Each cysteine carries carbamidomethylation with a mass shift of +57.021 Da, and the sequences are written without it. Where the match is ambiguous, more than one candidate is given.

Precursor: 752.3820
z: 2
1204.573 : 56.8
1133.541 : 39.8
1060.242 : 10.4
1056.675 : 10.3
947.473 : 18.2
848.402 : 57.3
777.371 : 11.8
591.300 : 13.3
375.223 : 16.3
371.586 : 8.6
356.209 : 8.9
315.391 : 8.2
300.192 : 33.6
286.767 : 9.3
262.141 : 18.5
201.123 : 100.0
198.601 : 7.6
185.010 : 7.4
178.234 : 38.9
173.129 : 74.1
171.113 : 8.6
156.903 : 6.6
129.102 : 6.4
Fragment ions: y2+ +N(+0.98)K 262.141, y3+ +I 375.223, y5+ +TD 591.300, y7+ +DA 777.371, y8+ +A 848.402, y9+ +V 947.473, y11+ +GE 1133.541, y12+ +A 1204.573, b2+ +SL 201.123, b3+ +V 300.192, y1-H2O+ 129.102, a2+ 173.129, int. VA 171.113
Best hit: SLVAGEVADATDIN(+0.98)K
Assignment confidence: very high, 99%
Calculated monoisotopic mass: 1502.7464 Da | Precursor error: +2.0 ppm | Explained intensity: 80% | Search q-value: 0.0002 | Neutral mass: 1502.749 Da

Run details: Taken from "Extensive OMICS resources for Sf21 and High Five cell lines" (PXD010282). Organisms in this study: Spodoptera frugiperda and Trichoplusia ni. Sample details: strain: High Five; material: cells; extract: tryptic peptides, high pH reversed-phase prefractionated; method: MaxQuant Andromeda peak list, HCD FTMS. Proteins were proteolysed with trypsin. Fragment peaks have been charge-reduced to 1+ wherever their charge could be determined.